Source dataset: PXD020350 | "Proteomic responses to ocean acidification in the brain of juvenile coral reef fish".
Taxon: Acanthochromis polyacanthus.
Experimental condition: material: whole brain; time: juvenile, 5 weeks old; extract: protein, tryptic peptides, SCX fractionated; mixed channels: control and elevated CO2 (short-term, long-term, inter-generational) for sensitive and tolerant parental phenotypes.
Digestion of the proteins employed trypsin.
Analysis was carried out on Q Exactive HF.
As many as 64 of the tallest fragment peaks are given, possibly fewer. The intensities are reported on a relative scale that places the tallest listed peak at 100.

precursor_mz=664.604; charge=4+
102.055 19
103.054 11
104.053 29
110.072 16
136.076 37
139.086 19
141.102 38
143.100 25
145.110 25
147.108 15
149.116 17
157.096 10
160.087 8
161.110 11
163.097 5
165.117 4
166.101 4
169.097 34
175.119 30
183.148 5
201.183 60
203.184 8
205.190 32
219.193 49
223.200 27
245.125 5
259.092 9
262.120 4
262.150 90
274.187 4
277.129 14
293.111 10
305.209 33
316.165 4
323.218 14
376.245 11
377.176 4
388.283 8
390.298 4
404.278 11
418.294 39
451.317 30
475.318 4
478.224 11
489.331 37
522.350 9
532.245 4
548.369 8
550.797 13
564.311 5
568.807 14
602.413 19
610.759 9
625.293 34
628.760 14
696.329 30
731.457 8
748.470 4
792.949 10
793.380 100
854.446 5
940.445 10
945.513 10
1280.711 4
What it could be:
1) (itraq8)-LAIEK(itraq8)YEEMFPAFTDSR (prob. 0.99)
Modified residues: an iTRAQ 8-plex tag on the N-terminus and an iTRAQ 8-plex tag on K5
Elemental formula: C107[13C]14H187N27[15N]2O35S
Calculated monoisotopic mass: 2654.3875 Da
Intensity explained: 54%
Bond coverage: 13 of 16
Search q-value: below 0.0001
Precursor neutral mass: 2654.387 Da
Stretches of unproven order: K5-E8
Peak assignments: 102.055 is E immonium; 104.053 is M immonium; 136.076 is Y immonium; 141.102 is PA-CO internal; 169.097 is PA internal; 175.119 is y1; 245.125 is y2-NH3; 259.092 is EE internal; 262.150 is y2; 293.111 is YE internal; 305.209 is whole tag; 316.165 is FPA internal; 377.176 is y3; 390.298 is a1; 418.294 is b1; 478.224 is y4; 489.331 is b2; 602.413 is b3; 625.293 is y5; 696.329 is y6; 731.457 is b4; 792.949 is b8++; 793.380 is y7; 940.445 is y8